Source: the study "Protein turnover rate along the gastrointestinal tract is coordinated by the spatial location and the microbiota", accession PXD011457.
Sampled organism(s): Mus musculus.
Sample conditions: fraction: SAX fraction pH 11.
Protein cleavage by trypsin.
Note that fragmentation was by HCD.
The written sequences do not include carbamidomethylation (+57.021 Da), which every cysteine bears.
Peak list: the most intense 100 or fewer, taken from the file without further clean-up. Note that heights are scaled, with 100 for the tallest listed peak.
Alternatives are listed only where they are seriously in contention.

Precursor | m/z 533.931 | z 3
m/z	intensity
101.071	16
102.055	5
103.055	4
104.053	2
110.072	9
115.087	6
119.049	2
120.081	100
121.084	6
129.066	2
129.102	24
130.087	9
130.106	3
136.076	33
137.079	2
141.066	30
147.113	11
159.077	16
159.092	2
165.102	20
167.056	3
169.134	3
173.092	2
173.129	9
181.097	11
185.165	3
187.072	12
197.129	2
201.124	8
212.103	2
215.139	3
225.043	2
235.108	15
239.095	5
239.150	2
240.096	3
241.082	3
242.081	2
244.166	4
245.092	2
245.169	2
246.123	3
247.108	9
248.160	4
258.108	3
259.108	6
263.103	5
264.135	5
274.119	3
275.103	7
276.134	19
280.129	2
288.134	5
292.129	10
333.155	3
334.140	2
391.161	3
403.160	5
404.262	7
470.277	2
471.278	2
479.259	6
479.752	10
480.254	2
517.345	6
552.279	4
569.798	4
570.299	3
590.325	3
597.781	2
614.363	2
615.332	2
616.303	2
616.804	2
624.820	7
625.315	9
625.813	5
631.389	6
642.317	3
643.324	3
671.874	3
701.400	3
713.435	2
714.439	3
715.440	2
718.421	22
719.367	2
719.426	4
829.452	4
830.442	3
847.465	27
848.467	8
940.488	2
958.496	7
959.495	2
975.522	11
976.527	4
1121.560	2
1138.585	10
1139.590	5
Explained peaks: y1+ at 147.113, y2+ at 248.160, y3+ at 404.262, y4+ at 517.345, y5+ at 631.389, y6+ at 718.421, y7+ at 847.465, y8+ at 975.522, y9+ at 1138.585, y9++ at 569.798, b2+ at 187.072, b3+ at 334.140, y1-H2O+ at 129.102, y1-NH3+ at 130.087, y5-NH3+ at 614.363, y6-NH3+ at 701.400, y7-H2O+ at 829.452, y7-NH3+ at 830.442, y8-NH3+ at 958.496, y8-H2O++ at 479.259, y8-NH3++ at 479.752, y9-NH3+ at 1121.560, y10-H2O++ at 624.820, y10-NH3++ at 625.315, a2+ at 159.077, internal-DF-CO at 235.108, internal-QE-H2O at 240.096, internal-QE at 258.108, internal-DF at 263.103, internal-QY-CO at 264.135, internal-FQ at 276.134, internal-QY at 292.129, internal-DFQ at 391.161, Imm-Q at 101.071, Imm-E at 102.055, Imm-F at 120.081, Imm-Y at 136.076, Imm-F M+1 at 121.084, y1-H2O+ M+1 at 130.106, Imm-Y M+1 at 137.079, y8-NH3++ M+1 at 480.254, y9++ M+1 at 570.299, y10-NH3++ M+1 at 625.813, y6+ M+1 at 719.426, y7+ M+1 at 848.467, y8-NH3+ M+1 at 959.495, y8+ M+1 at 976.527, y9+ M+1 at 1139.590
Interpretation: ADFQYQESNLRTK (secure)
Modified residues: none | Matched intensity: 68% | Bonds covered: 11 of 12 | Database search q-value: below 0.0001 | Source protein: Protein FAM76B (Fam76b, Q80XP8) | Residues: 282-294 | Protein's organism: Mus musculus | Neutral mass: 1598.771 Da